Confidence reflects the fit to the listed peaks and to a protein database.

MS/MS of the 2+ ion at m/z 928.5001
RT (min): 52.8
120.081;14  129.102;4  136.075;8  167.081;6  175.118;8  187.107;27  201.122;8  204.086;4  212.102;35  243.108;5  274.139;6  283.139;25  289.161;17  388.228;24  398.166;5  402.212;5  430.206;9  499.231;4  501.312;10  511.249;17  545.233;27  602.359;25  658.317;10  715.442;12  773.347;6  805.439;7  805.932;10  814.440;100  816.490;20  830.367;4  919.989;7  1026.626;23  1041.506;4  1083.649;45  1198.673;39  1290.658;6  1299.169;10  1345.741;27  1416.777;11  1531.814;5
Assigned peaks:
  120.081 Imm-F
  175.118 y1
  201.122 a2
  212.102 internal-PN
  283.139 internal-PNA
  289.161 y2
  388.228 y3
  430.206 internal-PNAF
  501.312 y4
  511.249 b5
  545.233 internal-PNAFD
  602.359 y5
  658.317 b6
  715.442 y6
  773.347 b7
  805.439 y15-H2O^2
  805.932 y15-NH3^2
  814.440 y15^2
  816.490 y7
  830.367 b8
  919.989 p-NH3^2
  1026.626 y9
  1083.649 y10
  1198.673 y11
  1345.741 y12
  1416.777 y13
Peptide: DLPNAFDGPITITIVNR (0.99)
Calculated monoisotopic mass: 1854.9840 Da; Share of listed intensity explained: 85%; Bond coverage: 13 of 16; Order not fixed by the main ion series: D1-L2, P3-N4, P9-I10

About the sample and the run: This sample is of Homo sapiens origin. The study characterizes chondroitin sulfate linkage and heavy-chain cross-linkage region glycopeptides of the inter-alpha-trypsin inhibitor complex (bikunin) from human plasma, urine and cerebrospinal fluid. Tryptic glycopeptides were enriched by strong anion exchange with stepwise NaCl elution, partially depolymerized with chondroitinase ABC, and analyzed by LC-MS/MS under varying HCD conditions, including sodium adduct analysis and beta elimination. Experimental condition: material: urine. Fragmentation = HCD.